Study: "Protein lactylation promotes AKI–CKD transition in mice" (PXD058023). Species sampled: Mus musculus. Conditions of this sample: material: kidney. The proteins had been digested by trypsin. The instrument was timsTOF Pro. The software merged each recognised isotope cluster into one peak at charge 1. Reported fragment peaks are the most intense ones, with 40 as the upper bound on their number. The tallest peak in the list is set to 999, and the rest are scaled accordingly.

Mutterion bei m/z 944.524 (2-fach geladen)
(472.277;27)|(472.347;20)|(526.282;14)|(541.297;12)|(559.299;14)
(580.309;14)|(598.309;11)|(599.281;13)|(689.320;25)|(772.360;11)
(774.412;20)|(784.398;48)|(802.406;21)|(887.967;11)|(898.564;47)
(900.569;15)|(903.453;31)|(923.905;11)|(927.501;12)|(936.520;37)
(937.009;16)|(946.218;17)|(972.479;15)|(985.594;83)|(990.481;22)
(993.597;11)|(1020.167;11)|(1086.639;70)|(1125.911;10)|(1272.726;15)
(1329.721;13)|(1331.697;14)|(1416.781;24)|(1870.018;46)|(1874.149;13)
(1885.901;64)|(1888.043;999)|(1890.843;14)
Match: LTGSLSGWTSPK(hib)DVILK
Probability correct: 90%
PTMs: hydroxyisobutyrylation on K12
Molecular formula: C86H142N20O27
Theoretical neutral mass: 1887.0353 Da
Explained intensity: 81%
Backbone bonds with an ion: 8 of 16
From protein: Aconitate hydratase, mitochondrial (Aco2, Q99KI0)
Position in protein: 234-250
Stretches of unproven order: T2-L5, P11-D13, V14-K17
Matched peaks:
472.277	b5
472.347	y4
526.282	internal-PK(hib)DV
541.297	b6-H2O
559.299	b6
598.309	b7-H2O
774.412	a8
784.398	b8-H2O
802.406	b8
887.967	y16++
898.564	y7
903.453	b9
972.479	b10-H2O
985.594	y8
990.481	b10
1086.639	y9
1272.726	y10
1329.721	y11
1416.781	y12
1888.043	parent